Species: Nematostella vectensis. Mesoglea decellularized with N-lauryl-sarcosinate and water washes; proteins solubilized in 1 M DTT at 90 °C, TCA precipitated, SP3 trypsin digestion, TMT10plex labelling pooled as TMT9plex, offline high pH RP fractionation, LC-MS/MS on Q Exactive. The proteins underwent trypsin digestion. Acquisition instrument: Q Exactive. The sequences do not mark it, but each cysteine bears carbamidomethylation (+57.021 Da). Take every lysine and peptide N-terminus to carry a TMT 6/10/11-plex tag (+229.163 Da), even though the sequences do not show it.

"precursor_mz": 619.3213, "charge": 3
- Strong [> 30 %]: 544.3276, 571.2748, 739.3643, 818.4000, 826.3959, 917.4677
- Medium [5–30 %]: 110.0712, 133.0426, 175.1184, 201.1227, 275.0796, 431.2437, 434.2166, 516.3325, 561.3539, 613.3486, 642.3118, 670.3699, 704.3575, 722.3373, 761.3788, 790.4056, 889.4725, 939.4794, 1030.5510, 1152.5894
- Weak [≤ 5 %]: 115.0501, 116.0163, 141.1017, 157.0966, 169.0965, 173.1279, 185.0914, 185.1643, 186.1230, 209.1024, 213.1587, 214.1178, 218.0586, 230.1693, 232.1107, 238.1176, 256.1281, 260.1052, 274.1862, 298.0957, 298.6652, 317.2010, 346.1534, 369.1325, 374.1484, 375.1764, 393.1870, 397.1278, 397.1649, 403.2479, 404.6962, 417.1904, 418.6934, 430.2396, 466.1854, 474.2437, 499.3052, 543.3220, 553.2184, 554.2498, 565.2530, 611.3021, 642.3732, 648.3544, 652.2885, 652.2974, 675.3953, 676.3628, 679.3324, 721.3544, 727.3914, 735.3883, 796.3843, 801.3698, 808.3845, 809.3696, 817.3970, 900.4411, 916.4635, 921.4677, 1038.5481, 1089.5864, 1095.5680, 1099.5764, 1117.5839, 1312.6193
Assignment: SNICGGVISPAHCVR
Match confidence: firm, 99%
Modifications: only the fixed ones; Chemical formula: C74[13C]4H131N24[15N]O23S2; Theoretical neutral mass: 1854.9396 Da; Mass error: +1.4 ppm; Matched intensity: 89%; Backbone bonds with an ion: 14 of 14; From protein: Protein Class8-like (P0DQR8); Residues: 44-58; Organism: Nematostella vectensis; Precursor neutral mass: 1854.942 Da; Residues whose order the peaks leave open: none
Peak identities: 175.1184: y1 | 274.1862: y2 | 434.2166: y3 | 571.2748: y4 | 642.3118: y5 | 739.3643: y6 | 826.3959: y7 | 939.4794: y8 | 1038.5481: y9 | 1095.5680: y10 | 1152.5894: y11 | 1312.6193: y12 | 317.2010: b1 | 431.2437: b2 | 544.3276: b3 | 704.3575: b4 | 761.3788: b5 | 818.4000: b6 | 917.4677: b7 | 1030.5510: b8 | 1117.5839: b9 | 417.1904: y3-NH3 | 554.2498: y4-NH3 | 722.3373: y6-NH3 | 808.3845: y7-H2O | 809.3696: y7-NH3 | 404.6962: y7-H2O++ | 921.4677: y8-H2O | 801.3698: b6-NH3 | 900.4411: b7-NH3 | 1099.5764: b9-H2O | 403.2479: a2 | 516.3325: a3 | 676.3628: a4 | 790.4056: a6 | 889.4725: a7 | 1089.5864: a9 | 115.0501: int GG | 141.1017: int PA-CO | 157.0966: int GV | 169.0965: int PA | 173.1279: int IS-CO | 185.0914: int SP | 185.1643: int VI-CO | 201.1227: int IS | 209.1024: int AH | 213.1587: int VI | 214.1178: int GGV | 218.0586: int CG | 232.1107: int CV-CO | 238.1176: int SPA-H2O | 256.1281: int SPA | 260.1052: int CV | 275.0796: int CGG | 298.0957: int HC | 369.1325: int AHC | 374.1484: int CGGV | 393.1870: int SPAH | 397.1649: int HCV | 466.1854: int PAHC | 565.2530: int PAHCV | 110.0712: immonium H | 133.0426: immonium C(cam) | 230.1693: tag ion